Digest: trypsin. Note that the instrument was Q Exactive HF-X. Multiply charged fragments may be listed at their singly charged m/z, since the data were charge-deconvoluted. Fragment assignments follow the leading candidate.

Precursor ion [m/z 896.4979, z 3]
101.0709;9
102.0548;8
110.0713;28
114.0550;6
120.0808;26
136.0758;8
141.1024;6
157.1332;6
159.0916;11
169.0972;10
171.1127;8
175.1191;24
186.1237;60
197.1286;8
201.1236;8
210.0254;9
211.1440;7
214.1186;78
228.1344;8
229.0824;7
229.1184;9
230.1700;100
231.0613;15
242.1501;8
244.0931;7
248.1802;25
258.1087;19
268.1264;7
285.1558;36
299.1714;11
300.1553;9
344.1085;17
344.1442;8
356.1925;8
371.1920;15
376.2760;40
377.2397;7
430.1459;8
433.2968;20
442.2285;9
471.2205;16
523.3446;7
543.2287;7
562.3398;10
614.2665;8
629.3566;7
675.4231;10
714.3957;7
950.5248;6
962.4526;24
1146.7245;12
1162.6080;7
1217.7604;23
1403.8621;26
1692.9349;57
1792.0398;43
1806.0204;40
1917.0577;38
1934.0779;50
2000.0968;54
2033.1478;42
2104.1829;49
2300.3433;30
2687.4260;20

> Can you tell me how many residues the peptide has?
21 residues long.

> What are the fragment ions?
376.2760 = y1, 433.2968 = y2, 562.3398 = y3, 675.4231 = y4, 1146.7245 = y6, 1217.7604 = y7, 1403.8621 = y9, 1692.9349 = y11, 1806.0204 = y12, 1934.0779 = y13, 2033.1478 = y14, 2104.1829 = y15, 214.1186 = b2, 285.1558 = b3, 356.1925 = b4, 471.2205 = b5, 1917.0577 = y13-NH3, 268.1264 = b3-NH3, 186.1237 = a2, 171.1127 = VA internal, 201.1236 = DI-CO internal, 228.1344 = VQ internal, 229.1184 = DI internal, 242.1501 = QL internal, 258.1087 = AAD internal, 299.1714 = AVQ internal, 300.1553 = ADI internal, 371.1920 = AADI internal, 101.0709 = Q immonium, 102.0548 = E immonium, 230.1700 = intact tag

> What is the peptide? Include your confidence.
NVAADIAVQLC(+57.02)ESVANK(+229.16)LEGK(+229.16)
ID confidence: firm, 99%

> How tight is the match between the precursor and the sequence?
The calculated m/z comes out at 896.4983, for an error of -0.4 ppm.

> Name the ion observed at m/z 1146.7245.
That peak, m/z 1146.7245, is y6: the last 6 residues (NKLEGK), charge 1+.

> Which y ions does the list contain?
y1, y2, y3, y4, y6, y7, y9, y11, y12, y13, y14 and y15.